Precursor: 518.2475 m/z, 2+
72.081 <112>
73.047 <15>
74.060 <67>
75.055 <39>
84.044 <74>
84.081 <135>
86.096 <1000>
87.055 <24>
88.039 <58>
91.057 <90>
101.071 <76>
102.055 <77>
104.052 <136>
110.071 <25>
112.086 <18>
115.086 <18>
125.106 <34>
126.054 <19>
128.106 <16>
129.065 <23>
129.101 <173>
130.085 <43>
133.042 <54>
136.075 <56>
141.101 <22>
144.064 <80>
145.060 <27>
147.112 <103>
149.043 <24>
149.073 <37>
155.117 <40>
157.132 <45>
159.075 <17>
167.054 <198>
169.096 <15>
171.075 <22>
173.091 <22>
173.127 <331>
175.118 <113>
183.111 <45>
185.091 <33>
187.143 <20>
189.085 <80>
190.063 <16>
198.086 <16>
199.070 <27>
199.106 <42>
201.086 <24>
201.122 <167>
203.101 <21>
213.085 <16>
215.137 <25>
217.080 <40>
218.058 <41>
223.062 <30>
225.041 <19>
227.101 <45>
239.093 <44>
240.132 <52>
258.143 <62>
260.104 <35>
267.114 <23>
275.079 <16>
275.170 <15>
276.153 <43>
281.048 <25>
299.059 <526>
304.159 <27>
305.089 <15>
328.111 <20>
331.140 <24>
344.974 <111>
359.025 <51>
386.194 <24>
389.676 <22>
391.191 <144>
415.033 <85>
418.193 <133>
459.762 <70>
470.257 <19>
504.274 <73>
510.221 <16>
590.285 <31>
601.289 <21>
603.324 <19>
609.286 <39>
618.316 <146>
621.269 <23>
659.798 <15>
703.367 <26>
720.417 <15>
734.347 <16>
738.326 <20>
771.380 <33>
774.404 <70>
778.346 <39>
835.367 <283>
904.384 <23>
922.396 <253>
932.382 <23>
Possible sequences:
- LSGC(+57.02)NLSER | confident
Modified residues: carbamidomethylation on C4
Precursor error: -1.0 ppm
Matched intensity: 48%
Bond coverage: 8 of 8
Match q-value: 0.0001
Observed mass: 1034.480 Da
Order taken from the database: none
Annotation: 86.096 imm(L/I) | 173.127 a2+ | 835.367 y7+ | 922.396 y8+ | 201.122 b2+ | 618.316 y5+ | 391.191 y3+ | 175.118 y1+ | 189.085 internal SE-CO | 102.055 imm(E) | 84.044 imm(E-H2O) | 504.274 y4+ | 258.143 b3+ | 133.042 imm(C(cam)) | 240.132 b3-H2O+ | 183.111 b2-H2O+ | 218.058 internal GC(+57.02) | 217.080 internal SE | 778.346 y6+ | 304.159 y2+ | 199.070 internal SE-H2O | 145.060 internal SG | 87.055 imm(N) | 904.384 y8-H2O+ | 389.676 y6++ | 601.289 y5-NH3+ | 112.086 imm(R-NH3) | 190.063 internal GC(+57.02)-CO | 275.079 internal C(+57.02)N | 305.089 internal SGC(+57.02)
Another precursor seems to contribute: MQAIQEASR, 2+, precursor 517.26. Ions: 260.104 b2+ | 331.140 b3+ | 590.285 y5+ | 703.367 y6+ | 774.404 y7+

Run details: The sample derives from Sparus aurata. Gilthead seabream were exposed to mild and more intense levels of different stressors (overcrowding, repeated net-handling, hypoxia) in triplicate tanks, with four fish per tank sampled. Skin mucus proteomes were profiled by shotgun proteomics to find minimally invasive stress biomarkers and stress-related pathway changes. Sample details: material: skin mucus; treatment: hypoxia. The proteins underwent trypsin digestion. The spectra were recorded on Q Exactive.